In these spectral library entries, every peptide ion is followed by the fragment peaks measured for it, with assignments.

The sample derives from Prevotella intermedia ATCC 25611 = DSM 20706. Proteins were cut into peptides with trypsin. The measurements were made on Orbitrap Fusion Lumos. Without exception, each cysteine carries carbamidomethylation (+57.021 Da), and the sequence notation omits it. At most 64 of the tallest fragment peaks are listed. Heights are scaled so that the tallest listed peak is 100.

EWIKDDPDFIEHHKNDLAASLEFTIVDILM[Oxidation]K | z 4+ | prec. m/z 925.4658
110.071,19 "imm H"
120.081,63 "imm F"
129.102,43 "y1-H2O"
130.086,25 "y1-NH3"
136.076,37
147.113,20 "y1"
157.061,25
173.129,26 "int. SL-CO"
178.247,41
201.123,31 "int. SL"
215.138,27 "int. TI"
229.878,21
243.133,24 "int. IE"
249.123,29 "int. FT"
288.135,30 "a2"
294.148,43 "y2"
298.118,52 "b2-H2O"
316.129,100 "b2"
328.187,24 "int. IVD"
359.156,30 "int. KDD"
361.156,21
401.203,20 "int. ASLE"
407.234,43 "y3"
429.213,24 "b3"
456.320,24 "y4-CH4SO"
520.318,32 "y4"
571.346,37 "y5-CH4SO"
635.343,58 "y5"
670.414,50 "y6-CH4SO"
697.653,28
726.349,37
734.414,92 "y6"
734.680,35
759.362,27
769.352,47 "b6-H2O"
782.050,26
783.496,37 "y7-CH4SO"
787.365,60 "b6"
788.038,23 "b20^3"
788.376,82
809.720,26
825.739,31 "b21^3"
831.394,36
847.499,31 "y7"
850.441,29
869.087,32
869.756,32
878.434,27
884.548,50 "y8-CH4SO"
939.441,22
946.119,26
948.544,86 "y8"
958.472,28
967.450,28
1000.460,26
1031.613,37 "y9-CH4SO"
1061.204,29
1095.612,56 "y9"
1102.536,35 "b18^2"
1182.569,34
1216.616,26
1224.655,35 "y10"
1303.132,35
1446.069,24
Probability: 99%

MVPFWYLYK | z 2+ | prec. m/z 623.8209
104.053,11 "imm M"
110.071,5
119.258,1
120.081,6 "imm F"
129.102,10 "y1-H2O"
130.086,6 "y1-NH3"
136.076,6 "imm Y"
147.113,10 "y1"
158.100,30
159.092,5 "imm W"
174.737,1
203.121,100 "a2"
213.583,1
216.910,1
217.134,37 "int. PF-CO"
223.506,1
231.116,18 "b2"
245.129,25 "int. PF"
249.160,2 "int. YL-CO"
277.155,3 "int. YL"
292.166,3 "y2-H2O"
310.177,17 "y2"
314.709,1
322.156,2 "int. WY-CO"
334.156,5 "int. FW"
350.151,9 "int. WY"
366.630,1
403.213,2
405.210,2
408.194,2
420.030,1
423.261,10 "y3"
431.209,18 "int. PFW"
440.217,2 "int. YLY"
444.937,1
460.744,2
463.235,9 "int. WYL"
477.006,1
493.278,1
497.219,9 "int. FWY"
508.766,54 "y7^2"
539.379,1
549.279,1
565.274,1
566.277,10
581.277,2
586.324,20 "y4"
594.272,25 "int. PFWY"
610.301,3 "int. FWYL"
617.638,2
626.298,2 "int. WYLY"
657.109,1
679.361,10
684.180,1
707.356,19 "int. PFWYL"
755.375,1 "y5-NH3"
772.403,50 "y5"
842.420,2
870.420,5 "int. PFWYLY"
905.120,2
919.472,41 "y6"
978.474,2
1016.524,52 "y7"
1020.462,2
Probability: 99%

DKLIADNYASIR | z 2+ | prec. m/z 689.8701
110.071,3
113.071,4
120.080,4
129.102,24
130.086,3
136.076,9 "imm Y"
147.113,5
159.092,2
167.082,2
175.119,10 "y1"
183.112,3
184.107,2
186.124,2
197.165,3
198.123,2
199.181,4
209.092,6
215.139,2
225.098,7
226.119,25 "b2-H2O"
227.103,3 "b2-NH3"
227.139,4
232.075,3
244.129,26 "b2"
270.182,7
272.172,5
275.172,4
312.156,4
312.192,3
321.194,3
329.220,4 "a3"
339.203,27 "b3-H2O"
340.186,4 "b3-NH3"
355.272,3 "int. KLI"
357.214,34 "b3"
375.235,4 "y3"
383.266,6
428.251,5
442.302,7 "a4"
446.272,6 "y4"
470.299,11 "b4"
491.216,2
534.459,3
541.334,4 "b5"
553.813,3
575.295,2
601.229,2
609.338,4 "y5"
632.358,5 "y11^2"
640.295,4
672.345,3
680.852,3
681.351,7 "precursor-NH3^2"
723.379,27 "y6"
838.406,26 "y7"
864.487,2
904.352,3
909.444,100 "y8"
935.827,2
976.467,3
1022.527,82 "y9"
1024.520,4
1082.532,2
1135.612,48 "y10"
Probability: 99%

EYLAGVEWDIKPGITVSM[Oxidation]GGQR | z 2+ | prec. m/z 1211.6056
129.102,6
175.119,4 "y1"
242.186,4 "int. IK"
265.118,9 "a2"
286.139,3 "int. GVE"
293.113,18 "b2"
302.113,4 "int. WD"
313.223,3
357.177,7 "int. AGVE"
360.193,3
388.187,10 "b3-H2O"
406.197,12 "b3"
413.145,4 "int. EWD-H2O"
417.220,5 "y4"
431.156,8 "int. EWD"
459.224,7 "b4-H2O"
477.234,4 "b4"
506.261,4 "a5"
516.246,12 "b5-H2O"
520.240,5
534.256,11 "b5"
544.242,4 "int. EWDI"
587.245,5
587.291,3 "y6-CH4SO"
588.301,3
605.329,7 "a6"
615.314,7 "b6-H2O"
623.833,4 "y12^2"
633.325,12 "b6"
651.289,4 "y6"
658.283,9
744.359,5 "b7-H2O"
750.358,3 "y7"
762.368,9 "b7"
771.369,6
787.405,7 "y8-CH4SO"
798.929,4 "y15-CH4SO^2"
830.928,3 "y15^2"
851.404,9 "y8"
941.492,4
948.447,4 "b8"
957.510,5 "y10-CH4SO"
977.013,4 "y19-CH4SO^2"
1009.011,3 "y19^2"
1021.510,3 "y10"
1037.542,4
1054.565,100 "y11-CH4SO"
1063.474,9 "b9"
1118.563,71 "y11"
1170.604,6
1176.560,4 "b10"
1179.608,25 "precursor-CH4SO^2"
1182.659,25 "y12-CH4SO"
1202.603,5 "precursor-H2O^2"
1246.657,18 "y12"
1295.743,23 "y13-CH4SO"
1359.743,14 "y13"
1410.771,13 "y14-CH4SO"
1474.767,8 "y14"
1596.849,11 "y15-CH4SO"
1660.848,6 "y15"
1725.892,11 "y16-CH4SO"
1789.892,6 "y16"
1881.984,4 "y18-CH4SO"
Probability: 99%

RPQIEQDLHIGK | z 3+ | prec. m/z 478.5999
101.071,15 "imm Q"
102.055,23 "imm E"
110.071,32 "imm H"
129.102,10 "y1-H2O"
130.086,7 "y1-NH3"
147.113,9 "y1"
186.124,4 "y2-H2O"
191.614,13 "b3^2"
197.129,5
204.134,28 "y2"
223.156,11 "int. LH-CO"
227.642,14 "y4^2"
240.098,4
251.150,26 "int. LH"
254.161,48 "b2"
284.185,19 "y5^2"
312.677,5 "b5^2"
317.219,28 "y3"
354.225,4 "a3"
364.210,10 "b3-H2O"
364.235,6 "int. LHI"
365.193,4 "b3-NH3"
366.178,18 "int. DLH"
382.220,100 "b3"
396.722,5 "y7-H2O^2"
397.216,8 "y7-NH3^2"
434.220,4 "b7^2"
449.215,4
452.731,5
454.278,36 "y4"
461.245,5 "y8-H2O^2"
466.923,4
467.310,39 "a4"
472.598,6 "precursor-H2O^3"
472.928,9 "precursor-NH3^3"
494.237,7 "int. QDLH"
495.305,65 "b4"
536.287,5
545.295,7
559.292,14 "b9^2"
567.362,20 "y5"
588.243,5
590.295,5
596.353,12 "a5"
605.269,5
607.322,9 "b5-NH3"
623.279,4
624.348,50 "b5"
641.374,7
653.351,5
682.390,29 "y6"
736.365,4
752.406,6 "b6"
792.438,6 "y7-H2O"
793.423,19 "y7-NH3"
810.448,17 "y7"
849.424,4 "b7-H2O"
850.411,9 "b7-NH3"
867.434,45 "b7"
904.455,9
921.480,6 "y8-H2O"
939.491,9 "y8"
963.495,4 "b8-NH3"
980.517,22 "b8"
Probability: 99%